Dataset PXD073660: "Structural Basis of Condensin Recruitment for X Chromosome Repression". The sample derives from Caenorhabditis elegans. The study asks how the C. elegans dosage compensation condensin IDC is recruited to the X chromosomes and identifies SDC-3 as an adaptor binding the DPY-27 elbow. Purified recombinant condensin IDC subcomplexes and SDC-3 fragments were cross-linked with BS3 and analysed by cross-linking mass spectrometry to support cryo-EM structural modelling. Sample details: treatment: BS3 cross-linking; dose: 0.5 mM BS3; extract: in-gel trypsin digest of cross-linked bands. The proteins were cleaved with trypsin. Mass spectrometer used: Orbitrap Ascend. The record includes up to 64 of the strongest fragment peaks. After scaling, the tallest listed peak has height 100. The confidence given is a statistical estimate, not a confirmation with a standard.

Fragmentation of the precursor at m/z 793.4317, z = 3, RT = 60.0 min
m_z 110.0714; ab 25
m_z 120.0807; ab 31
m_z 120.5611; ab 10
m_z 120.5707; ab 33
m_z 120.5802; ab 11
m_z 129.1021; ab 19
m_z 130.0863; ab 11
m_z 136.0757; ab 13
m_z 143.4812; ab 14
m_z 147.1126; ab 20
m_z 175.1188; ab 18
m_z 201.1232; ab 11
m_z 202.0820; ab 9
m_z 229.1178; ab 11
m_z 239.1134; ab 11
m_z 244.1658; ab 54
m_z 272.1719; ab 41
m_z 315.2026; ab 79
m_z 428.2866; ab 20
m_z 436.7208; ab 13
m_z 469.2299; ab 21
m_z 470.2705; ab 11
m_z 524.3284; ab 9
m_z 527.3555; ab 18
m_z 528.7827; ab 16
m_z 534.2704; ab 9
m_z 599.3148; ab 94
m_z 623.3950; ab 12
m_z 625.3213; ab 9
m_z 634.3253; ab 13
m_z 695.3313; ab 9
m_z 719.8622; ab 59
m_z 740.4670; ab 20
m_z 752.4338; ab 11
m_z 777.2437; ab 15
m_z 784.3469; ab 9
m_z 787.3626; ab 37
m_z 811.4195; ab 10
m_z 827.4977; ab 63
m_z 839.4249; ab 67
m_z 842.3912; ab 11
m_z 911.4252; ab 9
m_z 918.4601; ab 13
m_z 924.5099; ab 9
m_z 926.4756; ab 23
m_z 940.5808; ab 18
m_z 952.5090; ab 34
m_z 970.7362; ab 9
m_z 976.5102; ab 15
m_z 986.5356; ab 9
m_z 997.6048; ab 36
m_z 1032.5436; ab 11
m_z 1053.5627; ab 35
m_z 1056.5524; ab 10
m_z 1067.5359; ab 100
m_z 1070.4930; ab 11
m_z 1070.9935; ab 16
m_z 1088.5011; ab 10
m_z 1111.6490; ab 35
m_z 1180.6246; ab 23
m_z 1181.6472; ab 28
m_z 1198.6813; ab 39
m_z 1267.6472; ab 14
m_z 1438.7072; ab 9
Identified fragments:
| m/z | ion |
|---|---|
| 147.1126 | y1 |
| 244.1658 | y2 |
| 315.2026 | y3 |
| 428.2866 | y4 |
| 527.3555 | y5 |
| 740.4670 | y7 |
| 827.4977 | y8 |
| 940.5808 | y9 |
| 997.6048 | y10 |
| 1111.6490 | y11 |
| 1198.6813 | y12 |
| 470.2705 | b4 |
| 599.3148 | b5 |
| 839.4249 | b7 |
| 952.5090 | b8 |
| 1067.5359 | b9 |
| 534.2704 | b9^2+ |
| 1180.6246 | b10 |
| 1267.6472 | b11 |
| 634.3253 | b11^2+ |
| 1438.7072 | b13 |
| 719.8622 | b13^2+ |
| 926.4756 | b17^2+ |
| 1032.5436 | b19^2+ |
| 129.1021 | y1-H2O |
| 130.0863 | y1-NH3 |
| 1181.6472 | y12-NH3 |
| 625.3213 | b11-H2O^2+ |
| 924.5099 | a8 |
| 201.1232 | int LS |
| 202.0820 | int SN |
| 229.1178 | int ID |
| 469.2299 | int EIEP |
Possible peptides:
- RAEIEPE(+14.02)IDLSNGLSNVVIAPK (0.85)
Mass error: -5.0 ppm | Explained intensity: 67% | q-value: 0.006 | Source protein: Chromosome condensation protein dpy-27 (dpy-27, P48996) | Taxon: Caenorhabditis elegans | Neutral mass: 2377.273 Da | Residues the ladder does not order: R1-I4, P6-E7, N16-V17